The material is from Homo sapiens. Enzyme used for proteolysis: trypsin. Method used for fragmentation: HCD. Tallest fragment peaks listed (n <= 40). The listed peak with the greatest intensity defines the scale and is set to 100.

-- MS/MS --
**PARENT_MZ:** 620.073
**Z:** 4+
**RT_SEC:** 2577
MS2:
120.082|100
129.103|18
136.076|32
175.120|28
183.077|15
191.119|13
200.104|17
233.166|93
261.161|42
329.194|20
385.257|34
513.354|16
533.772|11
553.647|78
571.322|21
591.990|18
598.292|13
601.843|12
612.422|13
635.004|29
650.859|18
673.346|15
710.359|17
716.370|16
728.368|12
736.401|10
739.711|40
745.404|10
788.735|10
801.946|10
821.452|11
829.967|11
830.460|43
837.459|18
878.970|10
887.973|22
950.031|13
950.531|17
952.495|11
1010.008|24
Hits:
- IFAQDENGIN[+0.9840]RPVC[+57.0215]SYVKPLR [fairly high, 95%]
Protein: Centrosomal protein of 76 kDa (CEP76, Q8TAP6); Species: Homo sapiens; Stretches of unproven order: A3-Q4, N10-V13, C14-Y16, P19-L20
Peak identities:
mz,ion
120.082,imm(F)
136.076,imm(Y)
175.120,y1
200.104,int AQ
233.166,a2
261.161,b2
385.257,y3
513.354,y4
591.990,y15+++
612.422,y5
635.004,y16+++
673.346,y17+++
728.368,b13++
736.401,y12-H2O++
739.711,y19+++
745.404,y12++
788.735,y20+++
801.946,y13++
821.452,y14-H2O++
830.460,y14++
878.970,y15-NH3++